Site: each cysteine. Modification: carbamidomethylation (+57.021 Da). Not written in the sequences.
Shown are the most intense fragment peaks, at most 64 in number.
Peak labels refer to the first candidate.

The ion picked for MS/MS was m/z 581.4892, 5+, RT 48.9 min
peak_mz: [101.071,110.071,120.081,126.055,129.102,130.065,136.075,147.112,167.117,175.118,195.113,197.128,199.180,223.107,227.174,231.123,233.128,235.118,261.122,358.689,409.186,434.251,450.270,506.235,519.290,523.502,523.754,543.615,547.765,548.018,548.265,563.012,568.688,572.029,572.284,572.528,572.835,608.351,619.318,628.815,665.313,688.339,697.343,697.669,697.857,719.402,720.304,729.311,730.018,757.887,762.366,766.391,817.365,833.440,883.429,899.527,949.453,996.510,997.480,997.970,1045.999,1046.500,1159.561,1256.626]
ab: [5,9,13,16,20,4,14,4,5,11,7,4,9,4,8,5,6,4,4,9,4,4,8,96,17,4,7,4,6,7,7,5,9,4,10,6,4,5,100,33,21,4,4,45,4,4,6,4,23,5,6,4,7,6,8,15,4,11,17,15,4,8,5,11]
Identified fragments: 175.118: y1; 519.290: y4; 719.402: y6; 833.440: y7; 996.510: y8; 1159.561: y9; 1256.626: y10; 628.815: y10 2+; 697.343: y11 2+; 883.429: y14 2+; 997.480: y16 2+; 665.313: y16 3+; 1045.999: y17 2+; 697.669: y17 3+; 730.018: y18 3+; 762.366: y19 3+; 506.235: b4; 619.318: b5; 358.689: b6 2+; 688.339: y11-H2O 2+; 167.117: int(PP-CO); 195.113: int(PP); 233.128: int(PY-CO); 235.118: int(HP); 261.122: int(PY); 110.071: immonium H; 120.081: immonium F; 136.075: immonium Y; 1046.500: y17 2+ 13C
Interpretation: RSFDIPPPPMDEKHPYYNSISKER
Estimated probability: 99%
Mods: none | Error: +0.8 ppm | Share of listed intensity explained: 68% | Cleavages seen: 14 of 23 | Protein: Phosphoglycerate mutase 2 (PGAM2, P15259) | Position in protein: 117-140 | Protein's organism: Homo sapiens | Neutral mass: 2902.410 Da

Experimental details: Biological source: Homo sapiens. Conditions of this sample: material: ejaculated spermatozoa. The protein sample was treated with trypsin for digestion. The method of fragmentation was HCD.